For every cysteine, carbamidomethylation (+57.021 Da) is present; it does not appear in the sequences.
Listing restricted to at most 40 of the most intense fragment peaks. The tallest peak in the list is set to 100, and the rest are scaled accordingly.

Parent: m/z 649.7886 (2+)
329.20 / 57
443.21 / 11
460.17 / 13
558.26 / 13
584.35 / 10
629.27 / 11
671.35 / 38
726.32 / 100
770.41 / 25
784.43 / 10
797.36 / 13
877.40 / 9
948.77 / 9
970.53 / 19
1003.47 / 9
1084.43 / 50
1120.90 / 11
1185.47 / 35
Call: ITGDDAPGETWH
P(correct): 99%
Calculated mass: 1297.5575 Da | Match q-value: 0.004 | Precursor neutral mass: 1297.563 Da | Cleavage: one end was not made by the enzyme | Residues the ladder does not order: G3-D5, G8-E9, T10-H12
Labelled peaks:
| m/z | ion |
|---|---|
| 443.21 | y3 |
| 629.27 | y5 |
| 726.32 | y6 |
| 797.36 | y7 |
| 1084.43 | y10 |
| 1185.47 | y11 |

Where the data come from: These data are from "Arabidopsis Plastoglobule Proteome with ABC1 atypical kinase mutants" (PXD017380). The sample was obtained from Arabidopsis thaliana. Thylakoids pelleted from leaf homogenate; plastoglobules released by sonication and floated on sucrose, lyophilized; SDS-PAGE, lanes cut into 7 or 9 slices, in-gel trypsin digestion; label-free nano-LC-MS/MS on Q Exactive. Experimental condition: strain: Col-0; time: 2.5 weeks growth; medium: soil, 16 hour photoperiod. The proteins had been digested by trypsin. MS instrument: Q Exactive.